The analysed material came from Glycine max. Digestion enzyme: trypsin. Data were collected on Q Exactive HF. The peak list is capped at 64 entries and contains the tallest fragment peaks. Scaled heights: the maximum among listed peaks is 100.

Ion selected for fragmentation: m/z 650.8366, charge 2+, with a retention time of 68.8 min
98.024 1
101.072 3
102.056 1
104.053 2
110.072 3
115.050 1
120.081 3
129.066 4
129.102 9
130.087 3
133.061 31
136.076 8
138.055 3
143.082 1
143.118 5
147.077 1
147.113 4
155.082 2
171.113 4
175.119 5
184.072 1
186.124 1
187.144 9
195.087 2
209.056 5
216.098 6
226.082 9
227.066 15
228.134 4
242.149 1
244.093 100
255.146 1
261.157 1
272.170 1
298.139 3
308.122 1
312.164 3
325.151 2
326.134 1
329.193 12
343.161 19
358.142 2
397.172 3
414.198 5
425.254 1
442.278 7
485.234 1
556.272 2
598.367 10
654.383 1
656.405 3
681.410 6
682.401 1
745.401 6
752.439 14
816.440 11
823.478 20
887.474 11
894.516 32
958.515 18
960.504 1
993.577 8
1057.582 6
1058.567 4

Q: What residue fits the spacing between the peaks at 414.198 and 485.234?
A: The spacing comes out at 71.036. That corresponds to alanine (A), residue mass 71.037.

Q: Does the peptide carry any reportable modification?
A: Yes, namely oxidation on M7.

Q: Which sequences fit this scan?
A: DQVAAAM(ox)GVLGPR [99%]

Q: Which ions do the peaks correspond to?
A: 175.119 [y1]; 272.170 [y2]; 329.193 [y3]; 442.278 [y4]; 598.367 [y6]; 745.401 [y7]; 816.440 [y8]; 887.474 [y9]; 958.515 [y10]; 1057.582 [y11]; 244.093 [b2]; 343.161 [b3]; 414.198 [b4]; 485.234 [b5]; 556.272 [b6]; 255.146 [y2-NH3]; 312.164 [y3-NH3]; 425.254 [y4-NH3]; 752.439 [y8-CH4SO]; 823.478 [y9-CH4SO]; 894.516 [y10-CH4SO]; 993.577 [y11-CH4SO]; 226.082 [b2-H2O]; 227.066 [b2-NH3]; 325.151 [b3-H2O]; 326.134 [b3-NH3]; 397.172 [b4-NH3]; 216.098 [a2]; 143.082 [int. AA]; 143.118 [int. VA-CO]; 155.082 [int. GP]; 171.113 [int. VA]; 228.134 [int. QV]; 242.149 [int. VAA]; 101.072 [imm. Q]; 104.053 [imm. M]

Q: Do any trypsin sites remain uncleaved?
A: No missed cleavages.

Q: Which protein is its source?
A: Sedoheptulose-1,7-bisphosphatase, chloroplastic (LOC100786122, I1MZ53), residues 203 to 215 (other genes whose proteins hold it: 2).

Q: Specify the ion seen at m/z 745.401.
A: At m/z 745.401: y7, corresponding to the last 7 residues (MGVLGPR), charge 1+.